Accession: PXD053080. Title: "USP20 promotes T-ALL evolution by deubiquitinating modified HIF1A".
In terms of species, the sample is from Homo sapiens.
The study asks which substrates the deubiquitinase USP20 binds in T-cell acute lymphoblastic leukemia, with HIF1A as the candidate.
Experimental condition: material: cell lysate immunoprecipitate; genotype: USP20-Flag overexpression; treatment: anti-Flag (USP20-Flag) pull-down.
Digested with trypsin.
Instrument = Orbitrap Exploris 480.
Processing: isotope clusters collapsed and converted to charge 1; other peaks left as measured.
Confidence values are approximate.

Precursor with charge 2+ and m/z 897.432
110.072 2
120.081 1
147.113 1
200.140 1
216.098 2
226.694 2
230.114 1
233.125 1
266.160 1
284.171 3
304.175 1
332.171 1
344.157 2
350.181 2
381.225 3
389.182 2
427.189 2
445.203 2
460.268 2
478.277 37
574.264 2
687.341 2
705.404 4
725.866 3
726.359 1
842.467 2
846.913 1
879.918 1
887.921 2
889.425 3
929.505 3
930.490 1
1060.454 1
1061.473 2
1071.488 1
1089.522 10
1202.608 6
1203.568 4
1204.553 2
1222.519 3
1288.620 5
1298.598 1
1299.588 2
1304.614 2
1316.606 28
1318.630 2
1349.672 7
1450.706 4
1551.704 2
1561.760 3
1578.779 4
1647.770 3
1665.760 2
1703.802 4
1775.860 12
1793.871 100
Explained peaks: 147.113: y1 +K, 284.171: y2 +H, 381.225: y3 +P, 478.277: y4 +P, 705.404: y7 +GGI, 842.467: y8 +H, 929.505: y9 +S, 1089.522: y10 +C[+57.0215], 1202.608: y11 +L, 1349.672: y12 +F, 1450.706: y13 +T, 725.866: y13^2, 1578.779: y14 +Q, 846.913: y15^2 +N, 216.098: b2 +TN, 344.157: b3 +Q, 445.203: b4 +T, 1316.606: b12, 1647.770: b15 +PPH, 266.160: y2-H2O, 460.268: y4-H2O, 1561.760: y14-NH3, 427.189: b4-H2O, 574.264: b5-H2O, 687.341: b6-H2O, 1298.598: b12-H2O, 1299.588: b12-NH3, 1793.871: prec, 230.114: int QT, 332.171: int PPH, 110.072: Imm-H, 120.081: Imm-F
Proposed sequence: TNQTFLC[+57.0215]SHGGIPPHK
How sure: fairly confident, 90%
Also possible: none in contention
PTMs: carbamidomethylation on C7
Elemental formula: C78H120N24O23S
Monoisotopic mass: 1792.8679 Da
Backbone bonds with an ion: 13 of 15
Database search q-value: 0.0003
Observed mass: 1792.849 Da
Stretches of unproven order: G10-I12